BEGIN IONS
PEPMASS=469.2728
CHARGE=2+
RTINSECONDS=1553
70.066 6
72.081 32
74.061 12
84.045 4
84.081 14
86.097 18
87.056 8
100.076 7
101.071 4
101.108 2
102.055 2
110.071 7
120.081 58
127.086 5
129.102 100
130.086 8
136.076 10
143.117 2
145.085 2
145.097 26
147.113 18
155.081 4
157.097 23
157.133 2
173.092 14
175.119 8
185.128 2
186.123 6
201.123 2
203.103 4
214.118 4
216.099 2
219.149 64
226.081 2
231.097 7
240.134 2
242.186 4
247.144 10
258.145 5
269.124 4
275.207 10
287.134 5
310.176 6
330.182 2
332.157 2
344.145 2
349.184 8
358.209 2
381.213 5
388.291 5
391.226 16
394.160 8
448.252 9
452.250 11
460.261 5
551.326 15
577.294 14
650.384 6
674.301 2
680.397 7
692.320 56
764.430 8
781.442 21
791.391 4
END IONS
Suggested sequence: GVTEYLKK - 0.99
Formula: C43H72N10O13
Calculated monoisotopic mass: 936.5280 Da
Matched intensity: 43%
Backbone bonds with an ion: 5 of 7
Explained peaks: imm(V) = 72.081, imm(T) = 74.061, imm(E-H2O) = 84.045, imm(K-NH3) = 84.081, imm(L/I) = 86.097, imm(K) = 101.108, imm(E) = 102.055, a2 = 129.102, y1-NH3 = 130.086, imm(Y) = 136.076, y1 = 147.113, b2 = 157.097, b3-H2O = 240.134, b3 = 258.145, y2 = 275.207, y3 = 388.291, y6(2+) = 391.226, int TEY = 394.160, p-H2O(2+) = 460.261, y5 = 680.397, y6 = 781.442
Likely also present: FVDEVSSR/2 at m/z 469.73, with y1 = 175.119, b2 = 247.144, y3 = 349.184, y4 = 448.252, y5 = 577.294, y6 = 692.320, y7 = 791.391

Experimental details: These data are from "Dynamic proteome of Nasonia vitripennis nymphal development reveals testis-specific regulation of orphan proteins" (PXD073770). The sample material stems from Nasonia vitripennis. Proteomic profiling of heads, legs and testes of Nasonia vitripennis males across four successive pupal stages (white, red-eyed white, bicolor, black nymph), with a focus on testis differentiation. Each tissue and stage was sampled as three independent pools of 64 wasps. The digest was prepared with trypsin. Analysis was carried out on Q Exactive HF.